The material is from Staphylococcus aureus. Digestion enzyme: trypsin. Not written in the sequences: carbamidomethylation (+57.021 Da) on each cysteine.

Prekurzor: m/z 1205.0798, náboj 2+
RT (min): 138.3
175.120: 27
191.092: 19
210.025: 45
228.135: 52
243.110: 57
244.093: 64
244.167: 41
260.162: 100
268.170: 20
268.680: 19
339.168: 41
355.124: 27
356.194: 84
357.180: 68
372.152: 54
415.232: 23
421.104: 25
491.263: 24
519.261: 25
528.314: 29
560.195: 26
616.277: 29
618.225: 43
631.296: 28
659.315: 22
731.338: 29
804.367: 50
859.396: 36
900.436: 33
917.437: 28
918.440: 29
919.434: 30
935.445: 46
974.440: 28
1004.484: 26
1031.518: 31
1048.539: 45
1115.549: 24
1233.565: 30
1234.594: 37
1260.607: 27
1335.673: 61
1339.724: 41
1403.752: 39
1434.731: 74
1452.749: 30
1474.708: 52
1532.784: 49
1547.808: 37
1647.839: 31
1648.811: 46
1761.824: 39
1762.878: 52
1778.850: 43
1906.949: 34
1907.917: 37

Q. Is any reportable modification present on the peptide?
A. The answer is no.

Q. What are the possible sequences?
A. LNQYESSLIQKVEDMQNELQ
Certainty: near certain, 99%

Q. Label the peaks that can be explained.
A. y2 = 260.16, b3 = 356.19, internal NEL = 357.18, internal QNE = 372.15, y12 = 1474.71, b2 = 228.14, b7-H2O = 804.37, b13 = 1532.78, b8 = 935.45, b9 = 1048.54, b15 = 1778.85, b3-NH3 = 339.17, b15-NH3 = 1761.82, b12 = 1403.75, b16 = 1906.95, b14 = 1647.84, b9-NH3 = 1031.52, y10 = 1233.57, b8-H2O iso1 = 918.44, b8-H2O = 917.44, y5 = 631.30, b4 = 519.26, a4 = 491.26